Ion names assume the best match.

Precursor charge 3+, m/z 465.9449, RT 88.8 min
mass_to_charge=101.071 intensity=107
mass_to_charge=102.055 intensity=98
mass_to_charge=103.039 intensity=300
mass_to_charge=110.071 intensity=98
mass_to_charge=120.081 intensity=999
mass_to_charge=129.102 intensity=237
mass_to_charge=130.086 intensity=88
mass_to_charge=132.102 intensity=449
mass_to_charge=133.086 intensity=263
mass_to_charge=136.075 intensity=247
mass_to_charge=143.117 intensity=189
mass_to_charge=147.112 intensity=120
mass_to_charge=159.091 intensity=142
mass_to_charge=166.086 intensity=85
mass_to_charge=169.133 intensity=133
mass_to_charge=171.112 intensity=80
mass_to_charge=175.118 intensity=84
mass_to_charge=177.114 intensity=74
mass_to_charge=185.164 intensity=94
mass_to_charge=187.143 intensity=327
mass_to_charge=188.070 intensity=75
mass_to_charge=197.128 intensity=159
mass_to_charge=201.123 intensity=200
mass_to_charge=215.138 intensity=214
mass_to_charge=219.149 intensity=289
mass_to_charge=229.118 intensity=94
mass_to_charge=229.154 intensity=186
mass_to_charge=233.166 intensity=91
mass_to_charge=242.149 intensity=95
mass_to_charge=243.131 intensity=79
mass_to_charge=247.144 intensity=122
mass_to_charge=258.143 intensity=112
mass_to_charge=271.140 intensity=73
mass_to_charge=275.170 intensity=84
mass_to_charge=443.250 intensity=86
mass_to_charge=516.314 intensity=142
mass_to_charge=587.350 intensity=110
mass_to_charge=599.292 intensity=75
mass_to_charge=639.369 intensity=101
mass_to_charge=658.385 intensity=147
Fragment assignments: y(1) +K 147.112 | y(2) +Q 275.170 | y(5) +GAL 516.314 | y(6) +A 587.350 | y(7) +A 658.385 | b(2) +TL 215.138 | b(4) +ID 443.250 | b(6) +PV 639.369 | y(1)-H2O 129.102 | y(1)-NH3 130.086 | y(2)-NH3 258.143 | b(2)-H2O 197.128 | a(2) 187.143 | VAA internal 242.149 | AAGA internal 271.140 | imm Q 101.071
Top candidate: TLIDPVVAAGALQK [very high]
Molecular formula: C63H110N16O19
Theoretical neutral mass: 1394.8133 Da
Mass error: -0.3 ppm
Share of listed intensity explained: 33%
Bond coverage: 8 of 13
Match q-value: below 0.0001
Protein: Sialidase-1 (neu1, Q1LWP9)
Protein's organism: Danio rerio
Precursor neutral mass: 1394.813 Da
Order taken from the database: T1-L2, I3-D4, P5-V6, G10-L12

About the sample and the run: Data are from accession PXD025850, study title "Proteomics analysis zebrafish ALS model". Organism: Danio rerio. The proteins had been digested by trypsin. MS/MS acquired on Q Exactive.